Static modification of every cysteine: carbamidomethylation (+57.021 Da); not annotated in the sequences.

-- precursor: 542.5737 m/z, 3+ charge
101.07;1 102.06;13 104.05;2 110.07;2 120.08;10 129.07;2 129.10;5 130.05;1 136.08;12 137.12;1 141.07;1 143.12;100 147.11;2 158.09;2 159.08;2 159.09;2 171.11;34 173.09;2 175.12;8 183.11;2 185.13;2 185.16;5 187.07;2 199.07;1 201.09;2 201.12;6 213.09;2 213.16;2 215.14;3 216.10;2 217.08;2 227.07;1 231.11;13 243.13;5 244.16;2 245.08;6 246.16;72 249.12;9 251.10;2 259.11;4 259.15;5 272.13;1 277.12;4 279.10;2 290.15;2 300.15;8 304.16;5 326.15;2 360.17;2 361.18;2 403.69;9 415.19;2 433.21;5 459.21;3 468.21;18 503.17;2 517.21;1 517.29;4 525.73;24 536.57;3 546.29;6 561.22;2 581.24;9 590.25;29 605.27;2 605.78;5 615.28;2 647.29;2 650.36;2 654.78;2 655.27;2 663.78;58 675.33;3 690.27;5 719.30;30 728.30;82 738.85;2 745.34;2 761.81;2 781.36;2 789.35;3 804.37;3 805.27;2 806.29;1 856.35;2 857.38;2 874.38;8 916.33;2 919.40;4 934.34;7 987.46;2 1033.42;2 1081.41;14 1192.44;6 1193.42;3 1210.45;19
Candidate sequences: {"GIEFEDESSDRDAR": "99%"}
Modifications: none; Chemical formula: C65H100N20O29; Precursor error: +1.7 ppm; Cleavages seen: 11 of 13; Species: Homo sapiens
Peaks accounted for: 102.06 imm(E) | 120.08 imm(F) | 143.12 a2 | 158.09 y1-NH3 | 159.08 int DA-CO | 171.11 b2 | 175.12 y1 | 187.07 int DA | 199.07 int ES-H2O | 215.14 int IE-CO | 217.08 int ES | 227.07 int ED-H2O | 243.13 int IE | 245.08 int ED | 246.16 y2 | 249.12 int EF-CO | 259.11 int EF-H2O | 259.15 y4++ | 272.13 int DR | 277.12 int EF | 300.15 b3 | 360.17 y6++ | 361.18 y3 | 403.69 y7++ | 459.21 y8-H2O++ | 468.21 y8++ | 517.21 y9-NH3++ | 517.29 y4 | 525.73 y9++ | 536.57 parent-H2O+++ | 581.24 y10-H2O++ | 590.25 y10++ | 615.28 y5-NH3 | 654.78 y11-H2O++ | 655.27 y11-NH3++ | 663.78 y11++ | 719.30 y12-H2O++ | 728.30 y12++ | 789.35 y7-NH3 | 1033.42 y9-NH3

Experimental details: Sample source (organism): Homo sapiens. Conditions of this sample: material: FFPE prostate tissue; extract: whole cell protein extract; method: super-SILAC spike-in, SAX fractionation, Q Exactive. The digestion used trypsin. Which fragmentation method? HCD.